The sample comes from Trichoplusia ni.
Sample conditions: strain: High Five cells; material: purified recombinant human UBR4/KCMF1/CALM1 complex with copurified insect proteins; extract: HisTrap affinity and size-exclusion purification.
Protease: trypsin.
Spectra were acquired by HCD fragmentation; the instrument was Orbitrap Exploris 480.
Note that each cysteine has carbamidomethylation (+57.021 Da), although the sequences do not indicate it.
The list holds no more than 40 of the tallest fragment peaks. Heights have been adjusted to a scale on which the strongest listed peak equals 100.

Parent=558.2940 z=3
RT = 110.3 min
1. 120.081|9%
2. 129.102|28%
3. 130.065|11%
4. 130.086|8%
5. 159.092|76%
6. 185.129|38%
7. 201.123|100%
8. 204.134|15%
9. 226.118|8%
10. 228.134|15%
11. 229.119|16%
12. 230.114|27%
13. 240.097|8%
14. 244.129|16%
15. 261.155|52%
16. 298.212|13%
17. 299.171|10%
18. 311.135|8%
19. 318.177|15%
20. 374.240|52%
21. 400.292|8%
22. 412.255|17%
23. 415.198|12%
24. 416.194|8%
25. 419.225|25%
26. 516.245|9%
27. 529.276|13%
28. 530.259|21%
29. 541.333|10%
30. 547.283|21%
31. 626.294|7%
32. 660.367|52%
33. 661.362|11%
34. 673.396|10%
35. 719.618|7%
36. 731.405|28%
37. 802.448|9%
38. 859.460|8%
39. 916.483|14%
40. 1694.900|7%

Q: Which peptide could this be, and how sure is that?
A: DLWTQLNAALQTNGK - secure

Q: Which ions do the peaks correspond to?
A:
y2: 204.13
y3: 318.18
y4: 419.23
y5: 547.28
y6: 660.37
y7: 731.41
y8: 802.45
y9: 916.48
b2: 229.12
b3: 415.20
b4: 516.25
y1-H2O: 129.10
y1-NH3: 130.09
y5-H2O: 529.28
y5-NH3: 530.26
b5-H2O: 626.29
a2: 201.12
AL internal: 185.13
LN internal: 228.13
TQ internal: 230.11
LNA internal: 299.17
WTQ internal: 416.19
immonium W: 159.09

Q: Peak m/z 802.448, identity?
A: You are looking at y8 at m/z 802.448, which corresponds to the last 8 residues (AALQTNGK), charge 1+.

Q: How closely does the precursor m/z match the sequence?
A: Taking 558.2933 as the calculated m/z, the error equals +1.3 ppm.

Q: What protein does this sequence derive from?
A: Zinc finger SWIM domain-containing protein 8-like (LOC113500792, A0A7E5WA18), residues 1649 to 1663.